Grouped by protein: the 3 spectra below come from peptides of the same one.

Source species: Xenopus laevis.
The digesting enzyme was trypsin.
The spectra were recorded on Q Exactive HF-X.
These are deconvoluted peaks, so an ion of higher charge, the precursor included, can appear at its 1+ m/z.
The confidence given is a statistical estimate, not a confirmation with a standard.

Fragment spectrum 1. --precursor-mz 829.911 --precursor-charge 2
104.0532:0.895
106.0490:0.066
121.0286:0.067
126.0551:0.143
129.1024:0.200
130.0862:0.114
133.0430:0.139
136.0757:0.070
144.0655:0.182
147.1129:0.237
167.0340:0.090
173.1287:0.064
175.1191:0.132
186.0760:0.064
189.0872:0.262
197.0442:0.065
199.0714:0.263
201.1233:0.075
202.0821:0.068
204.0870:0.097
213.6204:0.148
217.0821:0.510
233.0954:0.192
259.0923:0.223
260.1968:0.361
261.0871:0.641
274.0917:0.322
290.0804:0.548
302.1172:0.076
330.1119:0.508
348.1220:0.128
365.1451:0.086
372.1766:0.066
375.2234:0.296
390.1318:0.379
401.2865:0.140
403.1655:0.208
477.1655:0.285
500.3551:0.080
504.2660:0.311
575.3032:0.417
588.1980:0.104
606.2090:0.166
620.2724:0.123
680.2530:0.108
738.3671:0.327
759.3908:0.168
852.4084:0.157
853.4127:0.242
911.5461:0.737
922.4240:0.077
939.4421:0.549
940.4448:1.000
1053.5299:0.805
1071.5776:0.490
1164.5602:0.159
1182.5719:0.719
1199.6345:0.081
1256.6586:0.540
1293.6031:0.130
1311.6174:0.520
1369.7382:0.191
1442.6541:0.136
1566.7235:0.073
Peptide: C(+57.02)ELGQC(+57.02)PWQVLIR (confidence 0.99)
Peak identities: 133.04 = a_1 | 175.12 = y_1 | 290.08 = b_2 | 401.29 = y_3 | 403.17 = b_3 | 500.36 = y_4 | 911.55 = y_7 | 1071.58 = y_8 | 1199.63 = y_9 | 1256.66 = y_10 | 1369.74 = y_11

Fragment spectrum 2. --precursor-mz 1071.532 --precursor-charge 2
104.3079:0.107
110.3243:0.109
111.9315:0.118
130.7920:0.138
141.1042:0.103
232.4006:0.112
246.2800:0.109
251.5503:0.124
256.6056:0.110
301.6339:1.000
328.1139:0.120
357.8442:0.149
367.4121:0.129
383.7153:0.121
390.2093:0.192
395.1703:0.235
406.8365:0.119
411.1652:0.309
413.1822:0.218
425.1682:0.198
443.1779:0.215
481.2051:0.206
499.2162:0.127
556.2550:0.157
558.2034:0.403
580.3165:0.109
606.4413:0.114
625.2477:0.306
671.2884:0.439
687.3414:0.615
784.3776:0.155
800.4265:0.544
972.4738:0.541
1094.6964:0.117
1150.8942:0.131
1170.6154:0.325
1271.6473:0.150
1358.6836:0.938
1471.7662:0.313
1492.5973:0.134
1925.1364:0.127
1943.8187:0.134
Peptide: DPDTEILSTVVGDLPAETGGR (confidence 0.99)
Peak identities: 328.11 = b_3 | 390.21 = y_4 | 443.18 = internal PDTE | 558.20 = b_5 | 671.29 = b_6 | 687.34 = y_7 | 784.38 = b_7 | 800.43 = y_8 | 972.47 = y_10 | 1170.62 = y_12 | 1271.65 = y_13 | 1358.68 = y_14 | 1471.77 = y_15

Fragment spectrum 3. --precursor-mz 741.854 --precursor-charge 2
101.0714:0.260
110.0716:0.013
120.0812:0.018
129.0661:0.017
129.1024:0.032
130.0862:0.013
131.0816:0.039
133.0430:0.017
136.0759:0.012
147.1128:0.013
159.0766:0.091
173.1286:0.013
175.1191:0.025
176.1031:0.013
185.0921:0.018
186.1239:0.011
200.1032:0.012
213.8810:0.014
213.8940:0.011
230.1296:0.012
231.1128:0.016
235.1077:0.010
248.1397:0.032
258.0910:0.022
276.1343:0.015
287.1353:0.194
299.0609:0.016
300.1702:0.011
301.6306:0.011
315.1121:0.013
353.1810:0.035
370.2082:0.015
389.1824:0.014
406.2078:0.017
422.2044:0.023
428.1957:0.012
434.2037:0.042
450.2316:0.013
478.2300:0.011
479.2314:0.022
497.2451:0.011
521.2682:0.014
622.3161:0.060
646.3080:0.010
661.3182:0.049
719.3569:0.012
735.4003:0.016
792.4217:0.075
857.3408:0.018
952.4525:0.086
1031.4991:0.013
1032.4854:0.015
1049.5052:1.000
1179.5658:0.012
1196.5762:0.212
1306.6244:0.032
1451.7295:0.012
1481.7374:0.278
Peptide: SAQFPC(+57.02)GLTASSTR (confidence 0.99)
Peak identities: 101.07 = imm(Q) | 120.08 = imm(F) | 131.08 = a_2 | 133.04 = imm(C(cam)) | 159.08 = b_2 | 175.12 = y_1 | 200.10 = internal AQ | 248.14 = internal QF-CO | 258.09 = internal PC(+57.02) | 276.13 = internal QF | 287.14 = b_3 | 315.11 = internal PC(+57.02)G | 406.21 = a_4 | 428.20 = internal PC(+57.02)GL | 434.20 = b_4 | 450.23 = y_4 | 521.27 = y_5 | 622.32 = y_6 | 735.40 = y_7 | 792.42 = y_8 | 952.45 = y_9 | 1031.50 = y_10-H2O | 1032.49 = y_10-NH3 | 1049.51 = y_10 | 1196.58 = y_11 | 1306.62 = y_12-H2O

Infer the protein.
Coagulation factor VII-like (LOC121393819, A0A1L8GAX6).

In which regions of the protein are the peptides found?
SAQFPCGLTASSTR (163-176), DPDTEILSTVVGDLPAETGGR (323-343), CELGQCPWQVLIR (415-427).

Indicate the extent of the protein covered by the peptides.
48 of 655 residues covered (7%).